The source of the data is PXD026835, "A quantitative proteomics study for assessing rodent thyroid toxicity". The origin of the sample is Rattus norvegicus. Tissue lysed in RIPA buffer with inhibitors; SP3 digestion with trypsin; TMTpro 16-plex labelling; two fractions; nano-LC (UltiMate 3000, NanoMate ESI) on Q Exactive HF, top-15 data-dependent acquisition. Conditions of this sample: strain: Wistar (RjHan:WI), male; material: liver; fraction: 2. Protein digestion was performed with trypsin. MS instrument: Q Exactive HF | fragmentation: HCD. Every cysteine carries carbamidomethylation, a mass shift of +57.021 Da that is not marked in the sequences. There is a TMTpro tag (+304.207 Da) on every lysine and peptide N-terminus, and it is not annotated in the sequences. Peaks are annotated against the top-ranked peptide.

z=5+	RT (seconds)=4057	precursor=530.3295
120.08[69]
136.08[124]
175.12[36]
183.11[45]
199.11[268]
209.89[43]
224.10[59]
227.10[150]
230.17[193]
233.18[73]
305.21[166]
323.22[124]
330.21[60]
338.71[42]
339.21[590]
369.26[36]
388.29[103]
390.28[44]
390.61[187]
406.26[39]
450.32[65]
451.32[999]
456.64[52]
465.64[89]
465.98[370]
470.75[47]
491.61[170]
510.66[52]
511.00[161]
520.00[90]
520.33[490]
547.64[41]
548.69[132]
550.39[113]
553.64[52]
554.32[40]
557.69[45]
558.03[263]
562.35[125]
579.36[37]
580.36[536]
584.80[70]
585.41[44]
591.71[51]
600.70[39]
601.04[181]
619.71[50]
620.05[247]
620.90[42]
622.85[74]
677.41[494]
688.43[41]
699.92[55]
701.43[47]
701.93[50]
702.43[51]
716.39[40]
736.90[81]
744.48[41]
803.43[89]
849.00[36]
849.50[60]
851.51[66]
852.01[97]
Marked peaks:
451.32 → y1 +K
580.36 → y2 +E
677.41 → y3 +P
339.21 → y3^2
369.26 → b1^2 +K
585.41 → b2^2 +K
390.61 → b2^3
465.98 → b4^3 +PE
520.33 → b5^3 +Y
558.03 → b6^3 +L
601.04 → b7^3 +E
620.05 → b8^3 +G
562.35 → y2-H2O
330.21 → y3-H2O^2
199.11 → internal-PE-CO
227.10 → internal-PE
136.08 → Y immonium
305.21 → intact tag
Proposed sequence: KKPEYLEGLPEK - almost certain
Modifications: only the fixed ones
Chemical formula: C98[13C]28H207N19[15N]8O32
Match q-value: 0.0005
Neutral mass: 2646.611 Da
Order taken from the database: P3-E4